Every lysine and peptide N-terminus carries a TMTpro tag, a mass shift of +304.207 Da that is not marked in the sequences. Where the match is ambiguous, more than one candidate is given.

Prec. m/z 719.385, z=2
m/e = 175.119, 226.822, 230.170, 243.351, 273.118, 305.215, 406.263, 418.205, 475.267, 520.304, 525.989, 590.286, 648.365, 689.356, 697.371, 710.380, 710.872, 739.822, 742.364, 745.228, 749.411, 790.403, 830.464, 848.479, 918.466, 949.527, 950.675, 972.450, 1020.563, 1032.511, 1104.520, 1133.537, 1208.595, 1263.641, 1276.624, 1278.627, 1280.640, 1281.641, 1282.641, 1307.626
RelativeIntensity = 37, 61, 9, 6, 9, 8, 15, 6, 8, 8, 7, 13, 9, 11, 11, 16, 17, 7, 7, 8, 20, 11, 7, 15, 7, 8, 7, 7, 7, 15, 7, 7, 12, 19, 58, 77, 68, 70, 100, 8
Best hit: TNQTVTAQDR
Confidence: 0.99
Could also be: none found
Molecular formula: C52[13C]7H101N17[15N]2O22 | Theoretical neutral mass: 1436.7544 Da | Cleavages seen: 8 of 9 | Precursor neutral mass: 1436.755 Da
Ion assignments:
175.119 → y1
273.118 → y2-NH3
305.215 → tag ion
406.263 → b1
418.205 → y3
520.304 → b2
590.286 → y5
648.365 → b3
689.356 → y6
710.380 → precursor-H2O²⁺
710.872 → precursor-NH3²⁺
749.411 → b4
790.403 → y7
830.464 → b5-H2O
848.479 → b5
918.466 → y8
949.527 → b6
1020.563 → b7
1032.511 → y9
1263.641 → b9

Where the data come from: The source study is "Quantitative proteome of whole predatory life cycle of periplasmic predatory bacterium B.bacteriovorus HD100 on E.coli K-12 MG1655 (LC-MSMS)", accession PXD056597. Derived from Bdellovibrio bacteriovorus HD100. Sample details: strain: HD100 and K-12 MG1655; material: cell pellet; genotype: wild type; medium: Ca/HEPES buffer. Cleaved with trypsin. Measurements were performed with Orbitrap Fusion Lumos as the instrument.